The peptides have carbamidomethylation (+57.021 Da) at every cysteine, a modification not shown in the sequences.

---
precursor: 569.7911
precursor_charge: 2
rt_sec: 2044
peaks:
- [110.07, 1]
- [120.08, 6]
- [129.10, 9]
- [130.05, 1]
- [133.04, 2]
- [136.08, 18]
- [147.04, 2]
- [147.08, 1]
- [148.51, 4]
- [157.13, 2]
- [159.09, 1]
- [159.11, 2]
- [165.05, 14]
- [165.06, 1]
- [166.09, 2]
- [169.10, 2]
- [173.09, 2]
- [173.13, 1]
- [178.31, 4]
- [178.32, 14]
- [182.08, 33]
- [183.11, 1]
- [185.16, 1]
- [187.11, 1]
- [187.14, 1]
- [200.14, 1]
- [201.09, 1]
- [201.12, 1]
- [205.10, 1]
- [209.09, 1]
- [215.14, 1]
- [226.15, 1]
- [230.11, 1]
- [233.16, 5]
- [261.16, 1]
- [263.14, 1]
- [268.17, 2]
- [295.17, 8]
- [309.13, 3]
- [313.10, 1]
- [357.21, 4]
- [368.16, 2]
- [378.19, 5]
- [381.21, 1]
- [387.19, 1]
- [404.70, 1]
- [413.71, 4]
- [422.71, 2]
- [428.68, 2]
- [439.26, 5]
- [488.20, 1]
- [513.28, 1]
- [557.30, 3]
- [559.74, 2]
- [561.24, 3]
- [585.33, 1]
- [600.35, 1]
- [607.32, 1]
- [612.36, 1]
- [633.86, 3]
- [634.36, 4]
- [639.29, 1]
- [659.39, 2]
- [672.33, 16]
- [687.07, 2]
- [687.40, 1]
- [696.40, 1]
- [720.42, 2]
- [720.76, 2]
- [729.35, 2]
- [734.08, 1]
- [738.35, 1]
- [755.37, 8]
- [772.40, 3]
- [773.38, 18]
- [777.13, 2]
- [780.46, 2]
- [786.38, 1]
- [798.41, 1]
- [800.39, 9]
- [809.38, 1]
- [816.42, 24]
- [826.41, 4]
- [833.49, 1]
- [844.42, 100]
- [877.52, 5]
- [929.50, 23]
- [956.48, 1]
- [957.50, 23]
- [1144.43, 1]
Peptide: SLRAEDTALY
P(correct): 99%
Molecular formula: C49H79N13O18; Monoisotopic mass: 1137.5666 Da; Bond coverage: 6 of 9; Specificity: one end was not made by the enzyme; Order not shown by the fragments: S1-L2, R3-E5
Ion assignments: 182.08 y(1), 295.17 y(2), 201.12 b(2), 557.30 b(5), 672.33 b(6), 773.38 b(7), 387.19 b(7) 2+, 844.42 b(8), 422.71 b(8) 2+, 957.50 b(9), 183.11 b(2)-H2O, 755.37 b(7)-H2O, 378.19 b(7)-H2O 2+, 826.41 b(8)-H2O, 413.71 b(8)-H2O 2+, 173.13 a(2), 816.42 a(8), 929.50 a(9), 173.09 int TA, 201.09 int AE, 136.08 Y immonium

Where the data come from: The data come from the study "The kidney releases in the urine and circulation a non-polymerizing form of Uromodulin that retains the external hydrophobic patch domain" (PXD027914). The specimen is from Homo sapiens. The enzyme used for digestion was chymotrypsin. How were the ions fragmented? By HCD.